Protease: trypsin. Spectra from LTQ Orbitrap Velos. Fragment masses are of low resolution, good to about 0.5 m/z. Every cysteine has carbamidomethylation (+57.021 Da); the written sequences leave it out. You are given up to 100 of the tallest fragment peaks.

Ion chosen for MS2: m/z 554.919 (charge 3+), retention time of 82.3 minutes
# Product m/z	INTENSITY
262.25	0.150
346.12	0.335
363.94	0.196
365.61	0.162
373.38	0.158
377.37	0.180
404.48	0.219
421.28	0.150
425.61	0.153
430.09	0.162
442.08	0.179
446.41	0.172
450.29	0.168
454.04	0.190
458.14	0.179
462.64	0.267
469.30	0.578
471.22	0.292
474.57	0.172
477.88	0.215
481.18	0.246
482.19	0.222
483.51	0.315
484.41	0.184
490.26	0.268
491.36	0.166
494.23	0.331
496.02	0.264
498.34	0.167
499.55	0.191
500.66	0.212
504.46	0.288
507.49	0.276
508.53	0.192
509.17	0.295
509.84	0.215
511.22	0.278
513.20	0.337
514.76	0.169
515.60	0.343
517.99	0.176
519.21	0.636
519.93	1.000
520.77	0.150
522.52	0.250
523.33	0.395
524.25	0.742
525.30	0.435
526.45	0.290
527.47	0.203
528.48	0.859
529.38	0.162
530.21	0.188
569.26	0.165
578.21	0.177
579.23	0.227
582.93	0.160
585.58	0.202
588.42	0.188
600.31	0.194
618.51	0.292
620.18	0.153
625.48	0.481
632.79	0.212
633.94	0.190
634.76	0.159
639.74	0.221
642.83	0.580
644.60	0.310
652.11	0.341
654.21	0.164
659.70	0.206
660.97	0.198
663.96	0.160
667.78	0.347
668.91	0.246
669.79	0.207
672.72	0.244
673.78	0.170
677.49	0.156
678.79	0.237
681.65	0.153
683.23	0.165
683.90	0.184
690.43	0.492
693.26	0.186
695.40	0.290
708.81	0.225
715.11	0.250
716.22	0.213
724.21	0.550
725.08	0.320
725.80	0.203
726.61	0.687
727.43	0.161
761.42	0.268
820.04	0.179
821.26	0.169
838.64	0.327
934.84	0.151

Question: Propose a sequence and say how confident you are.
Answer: {"CSLEGGSFVTTFDSR": "99%"}

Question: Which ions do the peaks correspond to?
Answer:
- y2, 262.25
- y3, 377.37
- y4, 524.25
- y5, 625.48
- y6, 726.61
- y12^2, 652.11
- y13^2, 708.81
- b4, 490.26
- b7^2, 346.12
- b8, 838.64
- b9^2, 469.30
- b10^2, 519.93
- y6 isotope, 727.43

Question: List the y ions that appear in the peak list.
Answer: y2, y3, y4, y5, y6, y12 and y13.

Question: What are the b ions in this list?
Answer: b4, b7, b8, b9 and b10.

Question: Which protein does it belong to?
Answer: Mucin-6 (MUC6, F1NBL0), residues 352 to 366; the same sequence is also encoded elsewhere (other genes: 2).

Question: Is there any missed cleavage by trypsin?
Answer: No, none.